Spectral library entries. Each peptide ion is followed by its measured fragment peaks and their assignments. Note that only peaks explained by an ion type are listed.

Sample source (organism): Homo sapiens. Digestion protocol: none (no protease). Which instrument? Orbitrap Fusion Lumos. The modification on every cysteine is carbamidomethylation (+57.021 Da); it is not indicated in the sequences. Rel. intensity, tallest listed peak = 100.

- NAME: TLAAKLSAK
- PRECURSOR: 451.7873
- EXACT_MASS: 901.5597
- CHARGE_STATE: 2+
m/z (Th) | Height | annotation
---: | ---: | ---:
129.102 | 53.08 | y1-H2O
130.086 | 3.38 | y1-NH3
147.113 | 5.83 | y1
187.144 | 53.66 | a2
200.139 | 4.73 | y2-H2O
215.139 | 15.62 | b2
286.176 | 3.04 | b3
305.181 | 2.80 | y3
384.260 | 3.34 | int(LAAK)
418.266 | 3.14 | y4
442.781 | 3.63 | parent-H2O(2+)
546.360 | 3.92 | y5
617.397 | 15.75 | y6
670.425 | 3.34 | y7-H2O
688.434 | 100.00 | y7
801.518 | 17.77 | y8
$$$$
Reliability: confident

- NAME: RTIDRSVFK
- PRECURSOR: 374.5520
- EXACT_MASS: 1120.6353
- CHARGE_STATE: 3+
m/z (Th) | Height | annotation
---: | ---: | ---:
120.081 | 27.81 | imm(F)
129.102 | 29.20 | y1-H2O
130.086 | 19.18 | y1-NH3
147.113 | 12.46 | y1
294.180 | 4.20 | y2
356.198 | 2.92 | b6-H2O(2+)
371.239 | 3.21 | b3
486.266 | 10.75 | b4
625.339 | 2.42 | b5-NH3
636.381 | 3.94 | y5
642.366 | 22.63 | b5
701.403 | 22.73 | a6
712.374 | 10.17 | b6-NH3
729.398 | 45.65 | b6
800.471 | 67.68 | a7
810.453 | 3.76 | b7-H2O
811.443 | 2.97 | b7-NH3
828.469 | 43.29 | b7
846.478 | 5.01 | y7-H2O
947.540 | 100.00 | a8
965.544 | 2.48 | y8
975.534 | 34.57 | b8
1121.639 | 50.73 | parent
$$$$
Reliability: confident

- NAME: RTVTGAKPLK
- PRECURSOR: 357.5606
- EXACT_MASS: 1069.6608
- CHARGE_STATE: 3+
m/z (Th) | Height | annotation
---: | ---: | ---:
129.102 | 100.00 | y1-H2O
130.086 | 32.45 | y1-NH3
147.113 | 37.89 | y1
258.155 | 15.49 | b2
260.196 | 10.87 | y2
515.293 | 8.80 | b5
558.335 | 14.14 | a6
586.329 | 18.40 | b6
613.402 | 9.27 | y6
696.413 | 21.79 | b7-H2O
714.430 | 11.76 | b7
$$$$
Reliability: confident

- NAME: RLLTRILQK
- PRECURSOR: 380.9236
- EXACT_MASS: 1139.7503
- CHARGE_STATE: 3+
m/z (Th) | Height | annotation
---: | ---: | ---:
129.102 | 54.79 | y1-H2O
130.086 | 21.41 | y1-NH3
147.112 | 13.01 | y1
383.276 | 5.31 | b3
484.325 | 16.35 | b4
623.397 | 7.79 | b5-NH3
640.423 | 74.32 | b5
736.481 | 9.81 | b6-NH3
753.505 | 30.83 | b6
838.596 | 85.99 | a7
866.591 | 86.91 | b7
966.654 | 100.00 | a8
977.621 | 9.27 | b8-NH3
994.648 | 97.80 | b8
1140.754 | 95.12 | parent
$$$$
Reliability: confident

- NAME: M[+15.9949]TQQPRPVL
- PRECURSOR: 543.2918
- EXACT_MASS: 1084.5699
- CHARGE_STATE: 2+
m/z (Th) | Height | annotation
---: | ---: | ---:
101.071 | 7.58 | imm(Q)
221.095 | 7.17 | a2
249.090 | 13.61 | b2
377.148 | 8.80 | b3
505.207 | 9.66 | b4
511.291 | 12.84 | parent-CH4SO(2+)
581.377 | 100.00 | y5
709.435 | 46.54 | y6
758.360 | 7.27 | b6
820.468 | 9.80 | y7-NH3
837.492 | 52.40 | y7
938.535 | 21.82 | y8
$$$$
Reliability: confident

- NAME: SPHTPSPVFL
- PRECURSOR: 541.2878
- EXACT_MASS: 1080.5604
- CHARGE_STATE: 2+
m/z (Th) | Height | annotation
---: | ---: | ---:
120.081 | 67.68 | imm(F)
132.101 | 12.01 | y1
239.113 | 11.06 | int(HT)
279.169 | 57.08 | y2
343.666 | 8.45 | b7-H2O(2+)
402.204 | 8.05 | b8(2+)
423.198 | 17.41 | b4
589.270 | 9.53 | b6-H2O
607.284 | 12.77 | b6
704.332 | 41.50 | b7
785.392 | 24.77 | b8-H2O
803.404 | 100.00 | b8
950.471 | 13.88 | b9
$$$$
Reliability: confident